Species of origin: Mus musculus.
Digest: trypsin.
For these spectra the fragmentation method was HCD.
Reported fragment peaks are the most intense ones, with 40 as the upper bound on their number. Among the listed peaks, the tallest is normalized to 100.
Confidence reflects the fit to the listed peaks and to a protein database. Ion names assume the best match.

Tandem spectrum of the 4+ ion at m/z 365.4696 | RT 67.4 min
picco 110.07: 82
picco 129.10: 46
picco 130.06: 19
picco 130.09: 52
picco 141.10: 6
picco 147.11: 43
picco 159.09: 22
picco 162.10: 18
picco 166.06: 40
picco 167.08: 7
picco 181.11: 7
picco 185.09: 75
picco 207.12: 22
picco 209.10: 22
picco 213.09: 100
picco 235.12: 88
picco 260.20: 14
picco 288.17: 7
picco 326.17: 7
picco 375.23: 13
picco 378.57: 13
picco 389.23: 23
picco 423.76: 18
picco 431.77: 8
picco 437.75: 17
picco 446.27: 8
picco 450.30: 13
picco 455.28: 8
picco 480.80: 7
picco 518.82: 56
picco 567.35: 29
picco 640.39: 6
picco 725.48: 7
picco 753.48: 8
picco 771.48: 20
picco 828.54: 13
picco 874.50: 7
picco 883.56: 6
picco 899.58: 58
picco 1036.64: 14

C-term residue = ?
It is lysine (K).

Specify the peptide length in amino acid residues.
12 residues long.

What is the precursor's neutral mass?
First m/z − 1.00728, then × 4: 1457.849 Da.

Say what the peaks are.
213.09 -> int(PD) | 235.12 -> int(PH) | 110.07 -> H immonium | 185.09 -> int(PD-CO) | 899.58 -> y7 | 518.82 -> y8^2 | 130.09 -> y1-NH3 | 129.10 -> y1-H2O | 147.11 -> y1 | 567.35 -> y9^2 | 159.09 -> W immonium | 209.10 -> int(HA) | 207.12 -> int(PH-CO) | 260.20 -> y2 | 1036.64 -> y8 | 378.57 -> y9^3 | 450.30 -> y7^2 | 828.54 -> y6 | 446.27 -> y3 | 326.17 -> b3 | 181.11 -> int(HA-CO)

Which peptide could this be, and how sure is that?
IPDPHALRLWLK, probability 99%

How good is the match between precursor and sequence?
Since the calculated m/z is 365.4700, the error works out to -1.0 ppm.

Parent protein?
Oxaloacetate tautomerase FAHD1, mitochondrial (Fahd1, Q8R0F8), residues 137 to 148.

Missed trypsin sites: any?
The count is 1, after R8.